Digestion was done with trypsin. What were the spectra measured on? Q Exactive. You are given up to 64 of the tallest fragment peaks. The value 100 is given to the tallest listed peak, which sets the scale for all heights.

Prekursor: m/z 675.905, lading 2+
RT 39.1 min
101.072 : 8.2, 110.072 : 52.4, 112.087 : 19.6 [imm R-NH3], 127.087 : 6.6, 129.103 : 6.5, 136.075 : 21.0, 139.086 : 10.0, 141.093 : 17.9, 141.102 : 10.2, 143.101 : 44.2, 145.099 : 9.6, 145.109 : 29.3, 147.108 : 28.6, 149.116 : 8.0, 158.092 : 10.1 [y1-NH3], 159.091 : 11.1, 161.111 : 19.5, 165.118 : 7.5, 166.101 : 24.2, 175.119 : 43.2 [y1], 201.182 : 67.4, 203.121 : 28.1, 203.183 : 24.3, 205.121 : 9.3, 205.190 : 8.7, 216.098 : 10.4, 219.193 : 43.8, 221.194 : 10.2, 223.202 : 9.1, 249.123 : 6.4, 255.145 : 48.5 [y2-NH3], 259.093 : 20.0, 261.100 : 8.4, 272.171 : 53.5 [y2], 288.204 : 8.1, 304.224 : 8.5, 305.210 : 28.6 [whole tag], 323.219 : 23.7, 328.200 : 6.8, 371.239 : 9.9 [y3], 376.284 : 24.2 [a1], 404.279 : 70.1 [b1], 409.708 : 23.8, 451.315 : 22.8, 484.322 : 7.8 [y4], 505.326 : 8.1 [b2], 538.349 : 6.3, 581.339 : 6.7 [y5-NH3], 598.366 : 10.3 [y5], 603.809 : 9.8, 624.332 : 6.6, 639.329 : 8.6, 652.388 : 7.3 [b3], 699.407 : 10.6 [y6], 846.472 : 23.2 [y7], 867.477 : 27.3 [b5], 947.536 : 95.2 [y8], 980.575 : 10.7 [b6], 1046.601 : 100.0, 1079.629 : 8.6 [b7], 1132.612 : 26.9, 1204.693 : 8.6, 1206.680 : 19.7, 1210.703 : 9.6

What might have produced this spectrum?
[+304.2054]-VTFTNIVPR - 0.99

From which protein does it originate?
FinTRIM 51 protein (ftr51, A0A1W6QDF5), residues 355 to 363.

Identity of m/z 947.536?
The signal at m/z 947.536 is annotated y8: the last 8 residues (TFTNIVPR), charge 1+.

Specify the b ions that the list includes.
b1, b2, b3, b5, b6 and b7.

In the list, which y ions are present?
y1, y2, y3, y4, y5, y6, y7 and y8.